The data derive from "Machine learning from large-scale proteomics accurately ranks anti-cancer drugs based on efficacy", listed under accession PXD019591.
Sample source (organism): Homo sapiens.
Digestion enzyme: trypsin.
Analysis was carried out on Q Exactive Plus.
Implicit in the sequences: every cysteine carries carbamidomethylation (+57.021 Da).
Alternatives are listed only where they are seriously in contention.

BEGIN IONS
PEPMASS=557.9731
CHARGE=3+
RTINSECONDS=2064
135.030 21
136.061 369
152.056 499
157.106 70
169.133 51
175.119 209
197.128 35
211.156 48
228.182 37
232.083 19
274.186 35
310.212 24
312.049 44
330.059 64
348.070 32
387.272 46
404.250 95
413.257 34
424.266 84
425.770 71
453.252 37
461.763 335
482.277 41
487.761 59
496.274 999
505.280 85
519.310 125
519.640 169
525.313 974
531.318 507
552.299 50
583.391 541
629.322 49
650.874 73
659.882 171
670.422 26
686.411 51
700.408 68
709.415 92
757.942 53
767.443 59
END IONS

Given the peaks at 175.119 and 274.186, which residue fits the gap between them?
A difference of 99.067 is observed; it matches valine (V), residue mass 99.068.

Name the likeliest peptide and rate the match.
RVPAVQRDS[+79.9663]PVIVR
Probability: 99%
Lower-ranked matches: n/a

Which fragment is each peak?
y1-H2O 157.106
int VP-CO 169.133
y1 175.119
int VP 197.128
a2 228.182
y2 274.186
int PVI 310.212
y3 387.272
b7^2 404.250
b4 424.266
b8-NH3^2 453.252
b8^2 461.763
b9-H3PO4^2 496.274
precursor-H3PO4^3 525.313
precursor-NH3^3 552.299
y5 583.391
b12-H3PO4^2 650.874
y12-H3PO4^2 659.882
b13-H3PO4^2 700.408
y13-H3PO4^2 709.415
y7-H3PO4 767.443